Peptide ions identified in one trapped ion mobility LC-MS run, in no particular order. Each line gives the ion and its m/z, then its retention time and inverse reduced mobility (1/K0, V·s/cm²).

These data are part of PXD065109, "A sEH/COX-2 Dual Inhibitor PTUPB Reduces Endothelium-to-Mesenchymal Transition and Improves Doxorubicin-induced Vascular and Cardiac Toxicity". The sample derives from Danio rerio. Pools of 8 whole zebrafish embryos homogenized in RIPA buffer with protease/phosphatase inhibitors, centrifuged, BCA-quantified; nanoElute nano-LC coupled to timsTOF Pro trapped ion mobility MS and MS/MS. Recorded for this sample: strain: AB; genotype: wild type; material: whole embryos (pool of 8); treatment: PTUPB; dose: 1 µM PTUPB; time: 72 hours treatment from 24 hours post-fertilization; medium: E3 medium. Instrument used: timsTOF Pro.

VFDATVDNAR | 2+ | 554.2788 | 26.5 min | 0.851
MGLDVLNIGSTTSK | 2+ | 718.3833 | 66.6 min | 0.954
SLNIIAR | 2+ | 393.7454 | 31.0 min | 0.735
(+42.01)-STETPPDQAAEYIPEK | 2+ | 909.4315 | 38.2 min | 1.061
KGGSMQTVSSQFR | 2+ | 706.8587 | 25.6 min | 0.945
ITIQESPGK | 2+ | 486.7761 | 24.1 min | 0.783
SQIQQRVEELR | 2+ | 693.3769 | 62.3 min | 0.981
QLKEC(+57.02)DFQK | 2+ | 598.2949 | 22.0 min | 0.892
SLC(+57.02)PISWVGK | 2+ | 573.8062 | 64.8 min | 0.857
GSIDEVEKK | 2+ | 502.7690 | 19.1 min | 0.817
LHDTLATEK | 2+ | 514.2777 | 20.5 min | 0.824
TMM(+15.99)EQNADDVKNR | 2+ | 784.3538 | 18.6 min | 0.998
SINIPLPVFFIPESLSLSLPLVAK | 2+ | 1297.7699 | 69.4 min | 1.332
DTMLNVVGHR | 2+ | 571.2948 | 31.6 min | 0.868
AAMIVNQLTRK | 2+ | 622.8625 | 31.6 min | 0.894
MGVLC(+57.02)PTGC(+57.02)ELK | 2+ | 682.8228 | 57.0 min | 0.931
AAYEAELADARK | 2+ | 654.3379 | 25.9 min | 0.939
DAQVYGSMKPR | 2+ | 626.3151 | 23.7 min | 0.944
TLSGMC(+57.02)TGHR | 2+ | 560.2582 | 20.4 min | 0.877
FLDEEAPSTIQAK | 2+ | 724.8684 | 51.6 min | 0.961
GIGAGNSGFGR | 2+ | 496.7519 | 25.0 min | 0.793
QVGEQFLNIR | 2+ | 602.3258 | 60.2 min | 0.879
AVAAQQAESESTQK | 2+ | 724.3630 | 18.9 min | 0.929
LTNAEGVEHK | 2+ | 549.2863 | 17.8 min | 0.854
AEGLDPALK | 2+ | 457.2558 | 27.8 min | 0.768
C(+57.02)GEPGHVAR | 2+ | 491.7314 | 15.7 min | 0.778
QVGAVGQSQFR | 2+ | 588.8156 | 25.7 min | 0.871
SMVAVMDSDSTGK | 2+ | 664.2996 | 29.9 min | 0.923
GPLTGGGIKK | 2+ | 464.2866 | 21.2 min | 0.811
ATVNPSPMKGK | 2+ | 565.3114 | 20.2 min | 0.845
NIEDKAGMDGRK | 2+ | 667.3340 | 18.9 min | 0.920
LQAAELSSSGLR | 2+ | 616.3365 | 51.5 min | 0.890